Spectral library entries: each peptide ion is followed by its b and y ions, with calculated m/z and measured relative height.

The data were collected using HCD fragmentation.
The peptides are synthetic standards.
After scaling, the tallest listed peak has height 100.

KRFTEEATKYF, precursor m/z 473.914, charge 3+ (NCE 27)
166.086 <100> [y1]
329.150 <18> [y2]
331.685 <12> [b5 2+]
396.206 <12> [b6 2+]
431.725 <12> [b7 2+]
457.245 <9> [y3]
482.248 <9> [b8 2+]
546.296 <32> [b9 2+]
558.292 <21> [y4]
627.828 <38> [b10 2+]
629.329 <29> [y5]
646.320 <12> [y10 2+]
662.362 <12> [b5]
758.372 <18> [y6]
791.405 <6> [b6]
862.442 <9> [b7]
887.415 <3> [y7]
963.489 <12> [b8]

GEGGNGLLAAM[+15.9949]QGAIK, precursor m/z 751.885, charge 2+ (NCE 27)
147.113 <10> [y1]
187.071 <9> [b2]
244.093 <1> [b3]
260.197 <8> [y2]
301.114 <2> [b4]
331.234 <4> [y3]
388.255 <11> [y4]
415.157 <6> [b5]
472.179 <2> [b6]
516.314 <9> [y5]
585.263 <6> [b7]
630.342 <2> [y13 2+]
658.853 <2> [y14 2+]
663.349 <21> [y6]
698.347 <5> [b8]
734.387 <54> [y7]
769.384 <5> [b9]
805.424 <100> [y8]
840.421 <2> [b10]
918.508 <99> [y9]
1031.592 <16> [y10]
1088.613 <29> [y11]
1202.656 <6> [y12]
1243.574 <1> [b14]
1316.699 <4> [y14]
1356.658 <2> [b15]

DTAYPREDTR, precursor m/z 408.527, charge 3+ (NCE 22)
217.082 <11> [b2]
276.167 <25> [y2]
288.119 <2> [b3]
387.199 <33> [y6 2+]
468.730 <34> [y7 2+]
504.249 <100> [y8 2+]
554.773 <4> [y9 2+]

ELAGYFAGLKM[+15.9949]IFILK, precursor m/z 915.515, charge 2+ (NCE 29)
147.113 <51> [y1]
243.134 <32> [b2]
260.197 <100> [y2]
371.193 <25> [b4]
373.281 <38> [y3]
520.349 <25> [y4]
534.256 <31> [b5]
599.302 <15> [b11 2+]
633.433 <14> [y5]
648.891 <47> [y11 2+]
729.378 <25> [b13 2+]
752.361 <15> [b7]
758.933 <58> [y13 2+]
780.469 <42> [y6]
785.921 <22> [b14 2+]
794.452 <85> [y14 2+]
908.564 <15> [y7]
1078.669 <74> [y9]
1149.706 <71> [y10]
1296.775 <72> [y11]
1457.750 <31> [b13]
1516.860 <20> [y13]
1570.834 <29> [b14]
1587.897 <19> [y14]

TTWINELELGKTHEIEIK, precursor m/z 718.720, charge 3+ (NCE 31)
147.113 <15> [y1]
203.103 <28> [b2]
260.197 <32> [y2]
389.182 <13> [b3]
389.239 <10> [y3]
502.324 <9> [y4]
527.798 <6> [y9 2+]
584.340 <10> [y10 2+]
631.366 <7> [y5]
648.862 <7> [y11 2+]
705.404 <19> [y12 2+]
768.425 <11> [y6]
769.925 <14> [y13 2+]
826.946 <100> [y14 2+]
869.473 <12> [y7]
883.488 <65> [y15 2+]
976.528 <54> [y16 2+]
997.568 <6> [y8]
1054.589 <21> [y9]
1167.673 <13> [y10]
1296.716 <11> [y11]
1409.800 <6> [y12]

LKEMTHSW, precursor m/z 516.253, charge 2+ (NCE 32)
205.097 <47> [y1]
242.186 <36> [b2]
292.129 <43> [y2]
371.229 <19> [b3]
414.208 <7> [b7 2+]
429.188 <38> [y3]
459.711 <57> [y7 2+]
530.236 <18> [y4]
661.276 <25> [y5]
740.376 <17> [b6]
790.319 <100> [y6]
918.414 <25> [y7]

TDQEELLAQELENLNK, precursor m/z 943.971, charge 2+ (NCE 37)
147.113 <21> [y1]
217.082 <61> [b2]
261.156 <94> [y2]
345.140 <72> [b3]
374.240 <39> [y3]
474.183 <53> [b4]
488.283 <100> [y4]
603.226 <38> [b5]
617.325 <54> [y5]
716.310 <20> [b6]
730.409 <40> [y6]
829.394 <7> [b7]
859.452 <29> [y7]
900.431 <4> [b8]
987.511 <19> [y8]
1058.548 <62> [y9]
1171.632 <33> [y10]
1284.716 <13> [y11]
1413.758 <5> [y12]
1542.801 <4> [y13]

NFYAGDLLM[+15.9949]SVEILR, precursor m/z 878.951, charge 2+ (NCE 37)
175.119 <38> [y1]
262.119 <80> [b2]
288.203 <21> [y2]
401.287 <29> [y3]
425.182 <100> [b3]
496.219 <2> [b4]
530.330 <24> [y4]
629.398 <16> [y5]
668.267 <2> [b6]
716.430 <54> [y6]
863.466 <30> [y7]
976.550 <20> [y8]
1089.634 <14> [y9]
1204.661 <6> [y10]
1261.682 <23> [y11]
1332.719 <17> [y12]
1495.782 <6> [y13]

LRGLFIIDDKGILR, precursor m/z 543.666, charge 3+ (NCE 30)
175.119 <12> [y1]
270.192 <3> [b2]
288.203 <5> [y2]
293.705 <26> [y5 2+]
350.729 <5> [b6 2+]
351.219 <67> [y6 2+]
401.287 <5> [y3]
407.271 <2> [b7 2+]
408.732 <22> [y7 2+]
440.298 <9> [b4]
458.309 <95> [y4]
465.274 <28> [y8 2+]
521.816 <5> [y9 2+]
586.404 <22> [y5]
587.366 <74> [b5]
614.856 <3> [b11 2+]
671.398 <3> [b12 2+]
680.403 <7> [y12 2+]
700.450 <100> [b6]
701.430 <55> [y6]
813.535 <21> [b7]
816.457 <76> [y7]
928.561 <43> [b8]
929.541 <45> [y8]
1043.588 <21> [b9]

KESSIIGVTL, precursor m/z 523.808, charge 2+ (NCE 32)
132.102 <28> [y1]
233.150 <100> [y2]
258.145 <18> [b2]
329.692 <2> [b6 2+]
345.177 <3> [b3]
358.203 <4> [b7 2+]
432.209 <1> [b4]
458.261 <13> [b9 2+]
545.293 <23> [b5]
658.377 <21> [b6]
715.398 <47> [b7]
814.467 <44> [b8]
915.515 <11> [b9]